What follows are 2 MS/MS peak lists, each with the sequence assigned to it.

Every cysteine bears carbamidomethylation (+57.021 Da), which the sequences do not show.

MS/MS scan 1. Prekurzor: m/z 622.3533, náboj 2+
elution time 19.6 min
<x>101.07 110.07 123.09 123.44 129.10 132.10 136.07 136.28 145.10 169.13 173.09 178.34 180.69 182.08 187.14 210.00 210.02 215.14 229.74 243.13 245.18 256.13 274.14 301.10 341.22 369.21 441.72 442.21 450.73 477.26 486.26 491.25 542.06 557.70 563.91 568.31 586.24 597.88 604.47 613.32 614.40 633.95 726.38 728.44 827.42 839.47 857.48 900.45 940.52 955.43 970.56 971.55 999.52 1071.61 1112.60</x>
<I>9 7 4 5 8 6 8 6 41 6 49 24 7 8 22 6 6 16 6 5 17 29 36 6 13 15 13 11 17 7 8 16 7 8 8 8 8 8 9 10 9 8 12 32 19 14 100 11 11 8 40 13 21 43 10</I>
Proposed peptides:
- TATIENNRVIL, probability 0.99
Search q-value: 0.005; Stretches of unproven order: T1-A2, N7-R8
Labelled peaks: y1 at 132.10, y2 at 245.18, y5 at 614.40, y6 at 728.44, y7 at 857.48, y8 at 970.56, y9 at 1071.61, b2 at 173.09, b3 at 274.14, b8 at 900.45, b8 2+ at 450.73, b9 at 999.52, b10 at 1112.60, y7-H2O at 839.47, b3-H2O at 256.13, b4-H2O at 369.21, b8-H2O 2+ at 441.72, b8-NH3 2+ at 442.21, b9-H2O 2+ at 491.25, a2 at 145.10, int. TI-CO at 187.14, int. TI at 215.14

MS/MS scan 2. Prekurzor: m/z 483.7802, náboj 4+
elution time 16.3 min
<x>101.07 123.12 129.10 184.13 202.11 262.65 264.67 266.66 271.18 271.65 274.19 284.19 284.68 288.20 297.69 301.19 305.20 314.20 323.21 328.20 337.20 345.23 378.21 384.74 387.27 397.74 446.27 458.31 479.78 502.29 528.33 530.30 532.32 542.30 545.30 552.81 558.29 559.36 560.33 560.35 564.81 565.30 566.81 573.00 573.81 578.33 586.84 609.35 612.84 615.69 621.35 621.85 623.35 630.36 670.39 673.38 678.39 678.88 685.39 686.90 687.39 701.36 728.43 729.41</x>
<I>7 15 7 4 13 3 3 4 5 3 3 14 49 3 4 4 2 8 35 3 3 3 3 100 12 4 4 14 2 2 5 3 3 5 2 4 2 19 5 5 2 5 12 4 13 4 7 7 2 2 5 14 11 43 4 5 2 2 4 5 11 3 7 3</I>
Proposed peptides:
- SKRSTISSREIQTAVRL, probability 0.99
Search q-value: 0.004; Stretches of unproven order: R3-T5, S8-R9, R16-L17
Labelled peaks: y2 at 288.20, y3 at 387.27, y4 at 458.31, y5 at 559.36, y10 2+ at 586.84, y11 2+ at 630.36, y12 2+ at 686.90, y15 3+ at 573.00, y16 3+ at 615.69, b6 2+ at 337.20, b9 2+ at 502.29, b10 2+ at 566.81, b10 3+ at 378.21, b11 2+ at 623.35, y2-NH3 at 271.18, y6-NH3 at 670.39, y10-NH3 2+ at 578.33, y11-H2O 2+ at 621.35, y11-NH3 2+ at 621.85, b5-H2O at 542.30, b5-H2O 2+ at 271.65, b6-H2O 2+ at 328.20, b10-NH3 2+ at 558.29, Q immonium at 101.07

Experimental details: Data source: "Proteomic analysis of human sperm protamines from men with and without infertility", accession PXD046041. Origin (species): Homo sapiens. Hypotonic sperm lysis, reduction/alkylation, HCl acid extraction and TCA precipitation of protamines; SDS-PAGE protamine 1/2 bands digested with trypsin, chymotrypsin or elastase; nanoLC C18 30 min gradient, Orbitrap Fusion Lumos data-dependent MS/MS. The proteins had been digested by chymotrypsin. The peptides were measured on Orbitrap Fusion Lumos.